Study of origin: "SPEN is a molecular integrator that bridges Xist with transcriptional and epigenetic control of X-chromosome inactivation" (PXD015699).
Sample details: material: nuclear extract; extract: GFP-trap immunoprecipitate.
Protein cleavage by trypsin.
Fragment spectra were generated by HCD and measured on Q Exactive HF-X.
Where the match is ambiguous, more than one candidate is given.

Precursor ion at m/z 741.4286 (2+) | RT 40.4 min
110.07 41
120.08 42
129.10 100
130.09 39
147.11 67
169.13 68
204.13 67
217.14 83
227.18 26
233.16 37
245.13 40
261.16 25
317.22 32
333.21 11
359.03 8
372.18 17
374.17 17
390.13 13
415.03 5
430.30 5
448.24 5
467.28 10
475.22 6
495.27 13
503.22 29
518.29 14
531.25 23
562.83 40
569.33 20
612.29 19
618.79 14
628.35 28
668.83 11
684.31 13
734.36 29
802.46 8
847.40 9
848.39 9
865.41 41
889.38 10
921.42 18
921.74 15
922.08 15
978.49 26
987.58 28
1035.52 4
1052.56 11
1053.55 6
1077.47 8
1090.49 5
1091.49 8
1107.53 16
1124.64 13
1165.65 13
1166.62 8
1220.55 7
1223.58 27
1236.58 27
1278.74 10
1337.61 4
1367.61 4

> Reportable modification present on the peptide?
None to report.

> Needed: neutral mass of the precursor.
1480.843 Da, which is the difference m/z − 1.00728 multiplied by 2.

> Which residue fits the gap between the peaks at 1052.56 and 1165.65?
Peak-to-peak difference 113.09; matches leucine or isoleucine (L/I), residue mass 113.08.

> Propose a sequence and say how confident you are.
LLMHGKEVGSIIGK (99%)

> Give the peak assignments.
110.07: immonium H
129.10: y1-H2O
130.09: y1-NH3
147.11: y1
204.13: y2
227.18: b2
317.22: y3
430.30: y4
467.28: a4
495.27: b4
562.83: y11^2+
628.35: y12^2+
987.58: y10
1035.52: b10-NH3
1052.56: b10
1124.64: y11
1165.65: b11
Probably mixed in: LMEEIMSEKENK, 2+, precursor 740.86. Ions: b2 245.13, y2 261.16, b3 374.17, b4 503.22, y4 518.29, y6 734.36, y7 865.41, y8 978.49, y9 1107.53, b10 1220.55, y10 1236.58, y11 1367.61